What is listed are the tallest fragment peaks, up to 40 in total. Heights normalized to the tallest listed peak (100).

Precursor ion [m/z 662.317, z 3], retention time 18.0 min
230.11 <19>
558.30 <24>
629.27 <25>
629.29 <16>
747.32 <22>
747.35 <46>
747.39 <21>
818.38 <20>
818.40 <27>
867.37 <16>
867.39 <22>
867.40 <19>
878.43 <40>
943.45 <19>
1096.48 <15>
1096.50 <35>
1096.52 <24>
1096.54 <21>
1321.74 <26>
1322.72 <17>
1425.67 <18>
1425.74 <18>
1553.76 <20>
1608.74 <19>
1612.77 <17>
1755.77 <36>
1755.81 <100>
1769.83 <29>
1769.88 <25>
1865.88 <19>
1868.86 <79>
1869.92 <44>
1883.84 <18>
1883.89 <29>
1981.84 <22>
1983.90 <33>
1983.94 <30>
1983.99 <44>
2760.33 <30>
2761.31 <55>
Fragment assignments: 1755.81 y15 | 747.35 y6 | 878.43 y15(2+) | 1096.50 b9 | 1883.89 y16 | 818.38 y7 | 1608.74 y14 | 230.11 b2 | 1865.88 y16-H2O
Interpretation: TQFVRFDSDAASQRMEP (confidence 90%)
Calculated monoisotopic mass: 1983.9109 Da | Cleavages seen: 6 of 16 | Organism: Homo sapiens | Order taken from the database: V4-D9, S12-P17

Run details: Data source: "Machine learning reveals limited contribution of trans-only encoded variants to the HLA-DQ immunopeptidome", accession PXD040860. organism=Homo sapiens. Sample details: run type: fraction series; strain: IHW09031; material: HLA-homozygous B lymphoblastoid cells; medium: RPMI with 15% fetal bovine serum and sodium pyruvate; extract: HLA-DQ-bound peptides (SPVL3 antibody affinity eluate); fraction: RP-HPLC fraction 21. Protease treatment was omitted before the peptides were measured. Instrument of acquisition: TripleTOF 5600.